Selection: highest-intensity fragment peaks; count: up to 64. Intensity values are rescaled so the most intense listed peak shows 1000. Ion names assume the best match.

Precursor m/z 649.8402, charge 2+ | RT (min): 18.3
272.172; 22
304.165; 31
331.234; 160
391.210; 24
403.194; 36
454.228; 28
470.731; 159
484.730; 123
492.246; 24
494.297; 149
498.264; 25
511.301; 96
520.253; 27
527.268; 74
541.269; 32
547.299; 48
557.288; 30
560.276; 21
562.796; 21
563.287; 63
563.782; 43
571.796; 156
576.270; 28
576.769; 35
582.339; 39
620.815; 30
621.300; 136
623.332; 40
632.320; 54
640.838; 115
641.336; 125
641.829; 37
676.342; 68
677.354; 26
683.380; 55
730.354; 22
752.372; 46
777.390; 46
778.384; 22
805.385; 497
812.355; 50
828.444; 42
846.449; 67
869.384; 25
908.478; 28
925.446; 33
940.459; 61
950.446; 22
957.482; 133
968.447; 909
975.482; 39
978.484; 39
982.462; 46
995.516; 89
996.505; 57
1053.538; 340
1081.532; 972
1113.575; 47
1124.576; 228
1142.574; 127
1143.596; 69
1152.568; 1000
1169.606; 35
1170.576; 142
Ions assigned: y3 +LAK at 331.234, y4 +Y at 494.297, y5 +E at 623.332, y7 +RE at 908.478, y8 +S at 995.516, y8++ at 498.264, y9 +F at 1142.574, y9++ at 571.796, b3 +GVF at 304.165, b5 +SR at 547.299, b6 +E at 676.342, b7 +E at 805.385, b7++ at 403.194, b8 +Y at 968.447, b8++ at 484.730, b9 +L at 1081.532, b9++ at 541.269, b10 +A at 1152.568, y8-NH3 at 978.484, y9-H2O at 1124.576, y9-H2O++ at 562.796, y9-NH3++ at 563.287, b8-H2O at 950.446, a7 at 777.390, a9 at 1053.538, parent-H2O++ at 640.838, internal-FSR at 391.210, internal-FSRE at 520.253, parent-H2O++ isotope at 641.336
Best candidate: GVFSREEYLAK
Probability correct: 99%
Not ruled out: none found
Mods: none | Molecular formula: C59H91N15O18 | Precursor error: -0.6 ppm | Cleavages seen: 9 of 10 | Observed mass: 1297.666 Da | Residues whose order the peaks leave open: G1-V2

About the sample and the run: The sample was prepared from Myxococcus xanthus DK 1622. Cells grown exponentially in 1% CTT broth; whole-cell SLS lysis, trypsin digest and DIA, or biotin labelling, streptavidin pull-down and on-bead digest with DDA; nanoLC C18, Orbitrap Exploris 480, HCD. Experimental condition: strain: DK1622 background; material: cells. The digest was prepared with trypsin. Peptides were fragmented with HCD and the spectra were recorded on Orbitrap Exploris 480.